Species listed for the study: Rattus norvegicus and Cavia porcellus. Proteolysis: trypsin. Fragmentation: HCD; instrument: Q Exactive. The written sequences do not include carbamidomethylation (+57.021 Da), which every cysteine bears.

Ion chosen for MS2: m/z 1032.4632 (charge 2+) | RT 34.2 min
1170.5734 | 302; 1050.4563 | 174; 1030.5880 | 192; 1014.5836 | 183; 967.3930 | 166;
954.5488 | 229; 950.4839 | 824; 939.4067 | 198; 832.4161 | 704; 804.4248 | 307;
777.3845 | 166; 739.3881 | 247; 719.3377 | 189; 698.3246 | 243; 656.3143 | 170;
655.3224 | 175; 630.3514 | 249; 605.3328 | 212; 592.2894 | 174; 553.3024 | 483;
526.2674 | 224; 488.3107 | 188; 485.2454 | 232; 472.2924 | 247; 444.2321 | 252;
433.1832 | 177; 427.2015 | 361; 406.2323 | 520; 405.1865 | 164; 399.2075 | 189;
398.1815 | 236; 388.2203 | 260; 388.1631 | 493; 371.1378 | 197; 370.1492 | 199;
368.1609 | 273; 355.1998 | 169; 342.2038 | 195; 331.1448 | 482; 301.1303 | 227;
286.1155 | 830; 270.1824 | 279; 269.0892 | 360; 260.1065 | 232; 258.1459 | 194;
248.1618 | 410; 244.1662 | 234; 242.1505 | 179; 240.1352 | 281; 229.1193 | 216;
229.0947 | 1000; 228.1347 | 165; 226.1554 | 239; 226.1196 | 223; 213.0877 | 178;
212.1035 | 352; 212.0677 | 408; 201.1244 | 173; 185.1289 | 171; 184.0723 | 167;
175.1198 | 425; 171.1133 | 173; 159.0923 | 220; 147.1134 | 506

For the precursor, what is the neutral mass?
2062.912 Da; that is (m/z − 1.00728) times 2.

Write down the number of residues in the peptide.
17 amino acid residues.

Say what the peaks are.
y1 = 147.1134, y2 = 248.1618, y4 = 406.2323, y5 = 553.3024, y6 = 739.3881, y8 = 950.4839, b2 = 229.0947, b3 = 286.1155, b4 = 433.1832, y4-18 = 388.2203, y10-64 = 1170.5734, b2-17 = 212.0677, b3-17 = 269.0892, b9-64 = 1050.4563, int SYH = 388.1631, int PNW = 398.1815, W immonium = 159.0923

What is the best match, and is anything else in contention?
NNGFFSYHM[+15.9949]PNWFGTTK - very high